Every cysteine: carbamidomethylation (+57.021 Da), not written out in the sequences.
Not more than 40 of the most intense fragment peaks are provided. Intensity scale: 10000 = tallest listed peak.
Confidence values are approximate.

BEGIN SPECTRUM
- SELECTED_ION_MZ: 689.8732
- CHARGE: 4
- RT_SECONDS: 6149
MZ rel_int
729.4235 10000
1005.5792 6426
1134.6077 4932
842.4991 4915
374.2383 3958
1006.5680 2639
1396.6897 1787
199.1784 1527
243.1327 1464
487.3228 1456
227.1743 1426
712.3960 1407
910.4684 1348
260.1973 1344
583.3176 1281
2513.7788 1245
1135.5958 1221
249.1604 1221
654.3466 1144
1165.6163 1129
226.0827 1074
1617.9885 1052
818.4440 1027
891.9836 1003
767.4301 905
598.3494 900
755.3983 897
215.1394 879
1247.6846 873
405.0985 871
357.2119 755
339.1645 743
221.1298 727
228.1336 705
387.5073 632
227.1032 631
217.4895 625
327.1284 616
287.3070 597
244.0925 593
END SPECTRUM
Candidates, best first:
1) ENTPLTSIKDPEALIEYLNQLNLK	90%
Modifications: none
Chemical formula: C123H202N30O41
Protein match: GRIP domain-containing protein (SMACR_06837, A0A8S8ZL06)
Protein positions: 199-222
Order taken from the database: E1-N2, T3-A13, N19-Q20, L23-K24
Assigned peaks: [(729.4235, "y6"), (1005.5792, "y8"), (1134.6077, "y9"), (842.4991, "y7"), (374.2383, "y3"), (1396.6897, "b13"), (199.1784, "internal-LI-CO"), (243.1327, "internal-IE"), (487.3228, "y4"), (227.1743, "internal-LI"), (712.3960, "y6-NH3"), (260.1973, "y2"), (1135.5958, "b20++"), (226.0827, "b2-H2O"), (598.3494, "y5-NH3"), (755.3983, "b14++"), (215.1394, "internal-LT"), (1247.6846, "y10"), (357.2119, "y3-NH3"), (228.1336, "internal-LN"), (227.1032, "internal-PE"), (327.1284, "b3-H2O"), (244.0925, "b2")]

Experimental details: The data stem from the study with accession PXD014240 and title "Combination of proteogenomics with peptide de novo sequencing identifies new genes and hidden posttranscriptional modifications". Sampled organism(s): Sordaria macrospora. Conditions of this sample: strain: R19027 (wild type); genotype: wild type; genome: PRJNA391581; material: mycelium; time: 7 days; medium: BMM liquid medium; method: trypsin digestion, pH 8. Protease for the digest: trypsin.